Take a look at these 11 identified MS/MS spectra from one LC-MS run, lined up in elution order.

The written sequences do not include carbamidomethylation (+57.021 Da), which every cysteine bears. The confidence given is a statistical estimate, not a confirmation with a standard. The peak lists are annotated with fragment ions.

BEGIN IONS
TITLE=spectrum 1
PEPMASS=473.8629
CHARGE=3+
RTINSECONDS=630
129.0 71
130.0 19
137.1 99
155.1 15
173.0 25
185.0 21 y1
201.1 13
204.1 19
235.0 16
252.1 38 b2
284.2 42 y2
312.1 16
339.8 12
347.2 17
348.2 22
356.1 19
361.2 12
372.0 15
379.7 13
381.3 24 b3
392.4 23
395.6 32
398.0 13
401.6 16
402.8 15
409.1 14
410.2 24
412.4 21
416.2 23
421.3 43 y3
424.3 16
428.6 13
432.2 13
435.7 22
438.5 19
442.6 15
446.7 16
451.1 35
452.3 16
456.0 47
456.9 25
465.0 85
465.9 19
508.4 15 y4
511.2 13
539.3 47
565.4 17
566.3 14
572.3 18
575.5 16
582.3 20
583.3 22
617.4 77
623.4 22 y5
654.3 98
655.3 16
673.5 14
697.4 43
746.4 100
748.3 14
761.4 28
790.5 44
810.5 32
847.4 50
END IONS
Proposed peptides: {"NHEGDEDDSHVR[Label:13C(6)15N(4)]": 0.85}
PTMs: a heavy SILAC label on R12 | Chemical formula: C48[13C]6H80N16[15N]4O25 | Intensity explained: 11% | Organism: Homo sapiens | Order not shown by the fragments: N1-H2, G4-D7

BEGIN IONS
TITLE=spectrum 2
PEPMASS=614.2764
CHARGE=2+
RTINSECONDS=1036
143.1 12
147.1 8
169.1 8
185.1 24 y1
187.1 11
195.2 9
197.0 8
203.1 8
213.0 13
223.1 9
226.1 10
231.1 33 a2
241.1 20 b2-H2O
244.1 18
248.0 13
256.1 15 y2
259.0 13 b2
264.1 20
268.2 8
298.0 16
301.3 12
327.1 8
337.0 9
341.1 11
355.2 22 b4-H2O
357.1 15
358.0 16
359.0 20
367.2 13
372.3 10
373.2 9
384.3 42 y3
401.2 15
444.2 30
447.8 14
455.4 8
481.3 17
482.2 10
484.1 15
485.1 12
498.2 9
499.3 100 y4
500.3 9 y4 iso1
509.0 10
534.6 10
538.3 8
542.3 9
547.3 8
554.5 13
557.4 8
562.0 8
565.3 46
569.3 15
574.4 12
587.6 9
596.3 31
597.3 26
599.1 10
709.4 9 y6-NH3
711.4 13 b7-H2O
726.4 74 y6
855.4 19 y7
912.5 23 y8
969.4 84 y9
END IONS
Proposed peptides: {"EEGGENLDQAR[Label:13C(6)15N(4)]": 0.99}
PTMs: a heavy SILAC label on R11 | Chemical formula: C41[13C]6H76N12[15N]4O22 | Intensity explained: 44% | Organism: Homo sapiens | Order not shown by the fragments: N6-L7

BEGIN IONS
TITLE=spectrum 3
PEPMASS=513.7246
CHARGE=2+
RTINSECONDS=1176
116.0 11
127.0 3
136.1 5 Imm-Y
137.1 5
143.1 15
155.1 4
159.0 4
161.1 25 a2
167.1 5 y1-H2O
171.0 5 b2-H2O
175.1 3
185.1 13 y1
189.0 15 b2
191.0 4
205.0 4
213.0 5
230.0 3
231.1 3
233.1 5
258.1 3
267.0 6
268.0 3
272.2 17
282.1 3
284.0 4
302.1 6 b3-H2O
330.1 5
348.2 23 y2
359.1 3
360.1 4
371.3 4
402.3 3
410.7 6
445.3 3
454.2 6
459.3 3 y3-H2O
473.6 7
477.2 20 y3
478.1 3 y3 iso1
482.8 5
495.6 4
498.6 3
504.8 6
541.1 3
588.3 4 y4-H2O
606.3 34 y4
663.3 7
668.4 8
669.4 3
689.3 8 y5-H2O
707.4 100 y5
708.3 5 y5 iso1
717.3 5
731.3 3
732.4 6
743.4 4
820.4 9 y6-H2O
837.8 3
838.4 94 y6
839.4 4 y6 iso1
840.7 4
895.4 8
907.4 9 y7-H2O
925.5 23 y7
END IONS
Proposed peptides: {"TSMTEEYR[Label:13C(6)15N(4)]": 0.99}
PTMs: a heavy SILAC label on R8 | Chemical formula: C35[13C]6H65N7[15N]4O17S | Intensity explained: 65% | Organism: Homo sapiens | Order not shown by the fragments: none

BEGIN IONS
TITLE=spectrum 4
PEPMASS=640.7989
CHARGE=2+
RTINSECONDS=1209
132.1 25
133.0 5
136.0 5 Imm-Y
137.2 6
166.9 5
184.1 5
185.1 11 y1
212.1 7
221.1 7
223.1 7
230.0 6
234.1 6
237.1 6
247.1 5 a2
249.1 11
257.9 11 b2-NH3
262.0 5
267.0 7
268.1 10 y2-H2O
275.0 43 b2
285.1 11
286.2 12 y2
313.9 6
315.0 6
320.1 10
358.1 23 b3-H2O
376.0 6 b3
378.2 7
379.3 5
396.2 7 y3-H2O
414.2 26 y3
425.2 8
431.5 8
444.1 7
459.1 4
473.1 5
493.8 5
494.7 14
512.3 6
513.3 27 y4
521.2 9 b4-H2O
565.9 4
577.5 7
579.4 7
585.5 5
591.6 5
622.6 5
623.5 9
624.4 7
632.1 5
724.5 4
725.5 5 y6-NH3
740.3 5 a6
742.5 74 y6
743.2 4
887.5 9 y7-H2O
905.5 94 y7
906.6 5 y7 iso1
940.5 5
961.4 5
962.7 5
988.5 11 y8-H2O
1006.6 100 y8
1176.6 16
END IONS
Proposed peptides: {"NCTYTQVQTR[Label:13C(6)15N(4)]": 0.99}
PTMs: a heavy SILAC label on R10 | Chemical formula: C45[13C]6H83N13[15N]4O19S | Intensity explained: 62% | Order not shown by the fragments: N1-C2, T5-Q6

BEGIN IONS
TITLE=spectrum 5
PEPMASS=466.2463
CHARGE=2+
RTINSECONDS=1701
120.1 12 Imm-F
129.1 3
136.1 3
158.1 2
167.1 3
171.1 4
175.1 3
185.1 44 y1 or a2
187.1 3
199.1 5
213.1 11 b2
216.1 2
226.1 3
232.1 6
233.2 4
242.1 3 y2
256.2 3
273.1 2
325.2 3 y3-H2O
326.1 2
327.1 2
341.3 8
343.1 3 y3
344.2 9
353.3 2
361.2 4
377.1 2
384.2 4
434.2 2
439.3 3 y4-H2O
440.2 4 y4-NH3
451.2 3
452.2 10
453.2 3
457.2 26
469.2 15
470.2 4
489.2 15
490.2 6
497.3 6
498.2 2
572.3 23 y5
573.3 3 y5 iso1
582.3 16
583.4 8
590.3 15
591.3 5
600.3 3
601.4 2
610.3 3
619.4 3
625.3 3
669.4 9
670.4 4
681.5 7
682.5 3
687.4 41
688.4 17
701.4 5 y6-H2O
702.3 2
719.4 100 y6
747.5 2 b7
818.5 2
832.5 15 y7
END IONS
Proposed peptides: {"VLFDNTGR[Label:13C(6)15N(4)]": 0.99}
PTMs: a heavy SILAC label on R8 | Chemical formula: C34[13C]6H64N8[15N]4O13 | Intensity explained: 42% | Organism: Homo sapiens | Order not shown by the fragments: D4-N5

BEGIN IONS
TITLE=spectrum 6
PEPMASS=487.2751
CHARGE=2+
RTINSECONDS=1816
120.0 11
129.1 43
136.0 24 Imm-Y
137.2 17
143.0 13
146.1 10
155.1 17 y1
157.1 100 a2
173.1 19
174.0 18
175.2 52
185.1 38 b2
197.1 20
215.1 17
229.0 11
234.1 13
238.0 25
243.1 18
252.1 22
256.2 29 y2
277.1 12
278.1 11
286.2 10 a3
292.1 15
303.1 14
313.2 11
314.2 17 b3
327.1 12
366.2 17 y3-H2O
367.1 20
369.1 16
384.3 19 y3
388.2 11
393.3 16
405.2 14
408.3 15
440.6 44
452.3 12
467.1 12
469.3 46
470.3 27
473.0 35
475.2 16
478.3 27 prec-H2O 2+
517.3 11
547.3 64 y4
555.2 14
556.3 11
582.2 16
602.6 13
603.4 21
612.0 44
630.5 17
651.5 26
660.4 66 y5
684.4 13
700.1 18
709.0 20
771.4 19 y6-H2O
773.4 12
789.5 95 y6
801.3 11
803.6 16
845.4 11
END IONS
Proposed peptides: {"ALEIYQTK[Label:13C(6)15N(2)]": 0.99}
PTMs: a heavy SILAC label on K8 | Chemical formula: C38[13C]6H72N8[15N]2O14 | Intensity explained: 36% | Organism: Homo sapiens | Order not shown by the fragments: A1-L2

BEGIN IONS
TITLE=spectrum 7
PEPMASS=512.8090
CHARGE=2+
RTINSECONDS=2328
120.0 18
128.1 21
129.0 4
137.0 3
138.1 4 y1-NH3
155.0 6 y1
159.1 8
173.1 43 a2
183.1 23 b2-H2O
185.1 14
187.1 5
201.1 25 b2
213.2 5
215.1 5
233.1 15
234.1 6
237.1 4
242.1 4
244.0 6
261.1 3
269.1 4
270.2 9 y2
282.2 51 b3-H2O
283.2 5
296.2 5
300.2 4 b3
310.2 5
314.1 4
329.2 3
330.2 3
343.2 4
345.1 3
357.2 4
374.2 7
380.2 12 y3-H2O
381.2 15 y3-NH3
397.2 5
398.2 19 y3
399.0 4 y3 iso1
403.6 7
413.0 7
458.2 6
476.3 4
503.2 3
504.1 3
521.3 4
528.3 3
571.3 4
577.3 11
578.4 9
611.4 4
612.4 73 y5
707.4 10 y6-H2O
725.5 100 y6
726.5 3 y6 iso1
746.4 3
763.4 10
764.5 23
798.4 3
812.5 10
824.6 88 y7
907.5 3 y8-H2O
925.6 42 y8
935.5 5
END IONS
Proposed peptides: {"VTVLTLQDK[Label:13C(6)15N(2)]": 0.99}
PTMs: a heavy SILAC label on K9 | Chemical formula: C39[13C]6H81N9[15N]2O15 | Intensity explained: 64% | Organism: Homo sapiens | Order not shown by the fragments: T5-L6

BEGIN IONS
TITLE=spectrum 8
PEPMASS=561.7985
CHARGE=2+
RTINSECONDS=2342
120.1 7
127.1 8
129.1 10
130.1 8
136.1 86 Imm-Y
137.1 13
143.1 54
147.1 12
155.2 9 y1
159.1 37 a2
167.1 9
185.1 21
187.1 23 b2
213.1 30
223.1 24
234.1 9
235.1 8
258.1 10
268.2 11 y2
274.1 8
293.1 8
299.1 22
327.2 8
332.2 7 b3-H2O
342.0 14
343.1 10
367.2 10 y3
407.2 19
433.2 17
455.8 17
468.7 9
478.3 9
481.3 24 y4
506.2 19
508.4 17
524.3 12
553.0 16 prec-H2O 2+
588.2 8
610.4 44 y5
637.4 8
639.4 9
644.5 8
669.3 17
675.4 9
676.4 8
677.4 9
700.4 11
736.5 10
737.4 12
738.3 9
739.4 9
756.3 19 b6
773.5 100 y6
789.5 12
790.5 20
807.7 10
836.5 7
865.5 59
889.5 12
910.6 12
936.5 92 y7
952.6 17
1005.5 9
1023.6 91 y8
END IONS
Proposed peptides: {"VSYYENVIK[Label:13C(6)15N(2)]": 0.99}
PTMs: a heavy SILAC label on K9 | Chemical formula: C46[13C]6H79N9[15N]2O16 | Intensity explained: 45% | Organism: Homo sapiens | Order not shown by the fragments: none

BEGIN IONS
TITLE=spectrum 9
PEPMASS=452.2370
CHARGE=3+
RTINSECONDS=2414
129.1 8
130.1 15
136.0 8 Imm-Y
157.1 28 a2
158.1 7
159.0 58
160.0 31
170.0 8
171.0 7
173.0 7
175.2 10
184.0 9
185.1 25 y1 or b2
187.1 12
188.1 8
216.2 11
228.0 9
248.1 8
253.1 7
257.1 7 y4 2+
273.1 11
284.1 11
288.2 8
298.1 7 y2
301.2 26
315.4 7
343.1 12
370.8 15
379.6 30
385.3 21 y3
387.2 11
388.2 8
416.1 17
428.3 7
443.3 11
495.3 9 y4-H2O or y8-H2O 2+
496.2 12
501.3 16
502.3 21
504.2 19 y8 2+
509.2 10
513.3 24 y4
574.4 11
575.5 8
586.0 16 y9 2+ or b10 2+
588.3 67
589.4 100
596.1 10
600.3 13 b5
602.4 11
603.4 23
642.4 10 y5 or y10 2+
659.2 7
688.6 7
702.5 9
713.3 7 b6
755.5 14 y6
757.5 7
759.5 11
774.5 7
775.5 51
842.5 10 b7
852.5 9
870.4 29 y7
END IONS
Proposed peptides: {"AIYHDLEQSIR[Label:13C(6)15N(4)]": 0.99}
PTMs: a heavy SILAC label on R11 | Chemical formula: C53[13C]6H93N13[15N]4O19 | Intensity explained: 24% | Organism: Homo sapiens | Order not shown by the fragments: A1-Y3, I10-R11

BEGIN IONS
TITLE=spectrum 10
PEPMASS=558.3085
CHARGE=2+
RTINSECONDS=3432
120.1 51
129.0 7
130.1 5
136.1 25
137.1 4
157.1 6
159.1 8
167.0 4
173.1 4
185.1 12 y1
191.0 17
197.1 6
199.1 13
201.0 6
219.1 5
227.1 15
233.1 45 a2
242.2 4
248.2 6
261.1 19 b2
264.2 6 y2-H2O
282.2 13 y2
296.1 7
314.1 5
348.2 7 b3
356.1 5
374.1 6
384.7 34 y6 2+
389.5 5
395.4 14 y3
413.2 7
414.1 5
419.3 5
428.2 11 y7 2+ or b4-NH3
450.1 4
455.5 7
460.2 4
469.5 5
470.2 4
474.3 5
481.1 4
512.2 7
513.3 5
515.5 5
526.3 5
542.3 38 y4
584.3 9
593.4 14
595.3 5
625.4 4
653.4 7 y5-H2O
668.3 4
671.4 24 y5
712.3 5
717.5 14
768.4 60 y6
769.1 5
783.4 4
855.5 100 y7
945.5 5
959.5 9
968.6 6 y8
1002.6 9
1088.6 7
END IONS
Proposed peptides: {"FLSPEFIPR[Label:13C(6)15N(4)]": 0.99}
PTMs: a heavy SILAC label on R9 | Chemical formula: C48[13C]6H80N8[15N]4O13 | Intensity explained: 51% | Organism: Homo sapiens | Order not shown by the fragments: none

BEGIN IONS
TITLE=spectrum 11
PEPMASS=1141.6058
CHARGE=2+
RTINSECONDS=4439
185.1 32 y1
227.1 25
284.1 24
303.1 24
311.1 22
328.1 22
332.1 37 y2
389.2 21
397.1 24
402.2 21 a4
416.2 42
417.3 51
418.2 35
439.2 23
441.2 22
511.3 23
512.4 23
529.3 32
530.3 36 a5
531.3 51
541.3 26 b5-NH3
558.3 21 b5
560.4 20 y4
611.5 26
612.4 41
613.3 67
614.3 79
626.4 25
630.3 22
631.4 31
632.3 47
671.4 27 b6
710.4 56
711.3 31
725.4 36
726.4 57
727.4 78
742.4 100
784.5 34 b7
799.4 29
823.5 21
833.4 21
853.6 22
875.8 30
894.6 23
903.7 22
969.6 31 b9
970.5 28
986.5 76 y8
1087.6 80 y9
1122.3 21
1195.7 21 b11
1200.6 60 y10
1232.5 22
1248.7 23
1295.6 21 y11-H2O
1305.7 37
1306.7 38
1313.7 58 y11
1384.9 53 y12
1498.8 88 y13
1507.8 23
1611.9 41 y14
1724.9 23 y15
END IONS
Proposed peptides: {"VGCLQLINALITPAEELDFR[Label:13C(6)15N(4)]": 0.99}
PTMs: a heavy SILAC label on R20 | Chemical formula: C95[13C]6H166N22[15N]4O31S | Intensity explained: 35% | Organism: Homo sapiens | Order not shown by the fragments: V1-Q5, P13-E16, L17-D18

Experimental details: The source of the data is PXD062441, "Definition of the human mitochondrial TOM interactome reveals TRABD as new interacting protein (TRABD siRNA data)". Source species: Homo sapiens. Conditions of this sample: strain: HEK293 Flp-In T-REx; material: whole cell lysate; medium: SILAC DMEM high glucose with 10% dialyzed FBS; time: 72 h after siRNA transfection; silac mix: TRABD siRNA versus non-targeting siRNA. Proteins were digested with trypsin. The instrument was Orbitrap Ascend, and the fragmentation method was HCD. Low-resolution MS/MS; allow 0.5 m/z on fragment masses.